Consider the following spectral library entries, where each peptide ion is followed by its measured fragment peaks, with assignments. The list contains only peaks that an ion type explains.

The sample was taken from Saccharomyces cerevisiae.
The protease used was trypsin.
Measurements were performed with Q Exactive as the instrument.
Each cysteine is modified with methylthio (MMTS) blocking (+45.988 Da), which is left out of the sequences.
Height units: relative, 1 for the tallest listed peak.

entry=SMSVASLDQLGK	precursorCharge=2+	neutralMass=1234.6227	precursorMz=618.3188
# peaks
(86.10 | 1.000) L/I immonium
(129.10 | 0.263) y1-H2O+
(831.45 | 0.184) y8+
(191.09 | 0.140) a2+
(147.11 | 0.137) y1+
(219.08 | 0.108) b2+
(204.13 | 0.103) y2+
(130.09 | 0.099) y1-NH3+
(1017.54 | 0.096) y10+
(288.10 | 0.091) b3-H2O+
(101.07 | 0.086) Q immonium
(258.14 | 0.080) int SVA
(760.41 | 0.079) y7+
(187.11 | 0.072) y2-NH3+
(104.05 | 0.037) M immonium
(186.12 | 0.028) y2-H2O+
(306.11 | 0.027) b3+
(317.22 | 0.025) y3+
ID confidence: confident, 99%